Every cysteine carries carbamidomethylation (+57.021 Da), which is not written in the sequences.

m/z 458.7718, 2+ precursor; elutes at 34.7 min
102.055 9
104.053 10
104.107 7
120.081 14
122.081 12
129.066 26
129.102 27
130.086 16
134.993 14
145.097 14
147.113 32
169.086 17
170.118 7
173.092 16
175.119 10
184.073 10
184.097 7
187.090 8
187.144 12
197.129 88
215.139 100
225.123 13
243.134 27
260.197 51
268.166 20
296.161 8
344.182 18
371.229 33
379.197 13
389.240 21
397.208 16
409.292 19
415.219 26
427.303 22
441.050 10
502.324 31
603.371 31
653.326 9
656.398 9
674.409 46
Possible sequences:
#1 EIATIEIK	firm
Modifications: none; Chemical formula: C41H73N9O14; Calculated monoisotopic mass: 915.5277 Da; Precursor mass error: +1.5 ppm; Bonds covered: 6 of 7; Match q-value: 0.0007; Measured neutral mass: 915.529 Da; Stretches of unproven order: E1-I2
Matched peaks: y1 +K (147.113), y2 +I (260.197), y3 +E (389.240), y4 +I (502.324), y5 +T (603.371), y6 +A (674.409), b2 +EI (243.134), b4 +AT (415.219), y1-H2O (129.102), y1-NH3 (130.086), y3-H2O (371.229), y6-H2O (656.398), b2-H2O (225.123), b3-H2O (296.161), b4-H2O (397.208), a1 (102.055), a2 (215.139), internal AT-CO (145.097), internal AT (173.092), internal TIE (344.182)

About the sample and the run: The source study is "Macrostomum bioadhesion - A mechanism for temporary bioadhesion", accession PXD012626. organism=Macrostomum lignano. Sample details: strain: DV1. Protein digestion was performed with trypsin. MS instrument: Q Exactive | fragmentation: HCD.